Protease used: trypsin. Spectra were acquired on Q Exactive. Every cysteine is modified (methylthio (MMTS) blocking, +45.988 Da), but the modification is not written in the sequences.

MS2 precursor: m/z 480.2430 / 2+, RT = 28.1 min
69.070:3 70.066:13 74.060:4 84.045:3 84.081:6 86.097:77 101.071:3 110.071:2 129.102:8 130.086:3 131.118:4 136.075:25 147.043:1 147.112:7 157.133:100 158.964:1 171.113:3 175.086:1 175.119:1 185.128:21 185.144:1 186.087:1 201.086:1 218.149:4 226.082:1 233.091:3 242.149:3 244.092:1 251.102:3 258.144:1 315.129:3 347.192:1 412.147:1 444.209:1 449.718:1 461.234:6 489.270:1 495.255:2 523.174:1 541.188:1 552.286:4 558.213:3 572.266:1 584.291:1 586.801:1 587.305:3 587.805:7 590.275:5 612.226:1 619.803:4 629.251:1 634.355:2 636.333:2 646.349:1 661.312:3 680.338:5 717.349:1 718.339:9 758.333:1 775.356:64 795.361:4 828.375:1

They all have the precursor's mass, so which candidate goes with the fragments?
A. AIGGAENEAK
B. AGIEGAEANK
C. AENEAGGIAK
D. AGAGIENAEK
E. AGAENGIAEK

The answer is AIGGAENEAK, option A.

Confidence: high
Matched peaks: 157.133 a(2), 86.097 immonium L/I, 775.356 y(8), 185.128 b(2), 718.339 y(7), 129.102 y(1)-H2O, 147.112 y(1), 461.234 y(4), 84.081 immonium K-NH3, 590.275 y(5), 218.149 y(2), 795.361 b(9)-H2O, 171.113 int(IG), 242.149 b(3), 84.045 immonium E-H2O, 315.129 int(AEN), 661.312 y(6), 130.086 y(1)-NH3, 244.092 int(EN), 186.087 int(GGA), 758.333 y(8)-NH3, 226.082 int(EN-H2O), 572.266 y(5)-H2O, 347.192 y(3), 201.086 int(AE), 444.209 y(4)-NH3